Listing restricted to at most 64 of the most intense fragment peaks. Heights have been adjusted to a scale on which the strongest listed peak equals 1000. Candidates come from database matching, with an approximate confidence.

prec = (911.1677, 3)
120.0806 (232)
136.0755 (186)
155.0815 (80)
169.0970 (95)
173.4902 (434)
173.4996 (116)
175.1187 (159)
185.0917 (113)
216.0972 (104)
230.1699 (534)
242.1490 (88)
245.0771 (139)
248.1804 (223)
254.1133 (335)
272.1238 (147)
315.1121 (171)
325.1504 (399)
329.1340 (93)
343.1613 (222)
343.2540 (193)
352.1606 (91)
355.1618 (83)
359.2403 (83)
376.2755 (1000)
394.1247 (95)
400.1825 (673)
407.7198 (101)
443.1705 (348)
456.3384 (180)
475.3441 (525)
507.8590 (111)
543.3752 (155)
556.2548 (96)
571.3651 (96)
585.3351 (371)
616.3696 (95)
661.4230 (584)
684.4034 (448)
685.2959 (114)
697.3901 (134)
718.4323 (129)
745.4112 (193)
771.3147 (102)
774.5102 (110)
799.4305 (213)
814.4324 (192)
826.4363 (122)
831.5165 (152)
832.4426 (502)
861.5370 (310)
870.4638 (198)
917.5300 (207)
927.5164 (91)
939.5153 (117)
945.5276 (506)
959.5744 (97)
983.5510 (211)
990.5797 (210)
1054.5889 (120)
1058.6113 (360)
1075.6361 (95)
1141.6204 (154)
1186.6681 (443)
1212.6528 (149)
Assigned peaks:
m/z 376.2755: y1
m/z 661.4230: y3
m/z 230.1699: whole tag
m/z 475.3441: y2
m/z 945.5276: b6
m/z 832.4426: b5
m/z 1186.6681: b8
m/z 1058.6113: b7
m/z 443.1705: int QPGC[Carbamidomethyl]
m/z 861.5370: y5
m/z 990.5797: y6
m/z 917.5300: a6
m/z 745.4112: b4
m/z 343.2540: b1
m/z 814.4324: b5-H2O
m/z 456.3384: b2
m/z 315.1121: int PGC[Carbamidomethyl]
m/z 685.2959: int PGC[Carbamidomethyl]QLE
m/z 774.5102: y4
m/z 556.2548: int PGC[Carbamidomethyl]QL
m/z 616.3696: b3
m/z 927.5164: b6-H2O
Candidate: [TMT6plex]-LLC[Carbamidomethyl]ESLLQPGC[Carbamidomethyl]QLESLWVK[TMT6plex]
Conf.: 99%
Modifications: a TMT 6/10/11-plex tag on the N-terminus, carbamidomethylation on C3, carbamidomethylation on C11 and a TMT 6/10/11-plex tag on K19 | Elemental formula: C117[13C]8H205N27[15N]2O34S2 | Error: -1.5 ppm | Neutral mass: 2730.481 Da | Stretches of unproven order: P9-L13

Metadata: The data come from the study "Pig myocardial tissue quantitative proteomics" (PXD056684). The sample analysed here came from Sus scrofa domesticus. Sample details: strain: Large White; material: myocardial tissue. The proteins were cleaved with trypsin. Fragmentation: HCD; instrument: Orbitrap Fusion.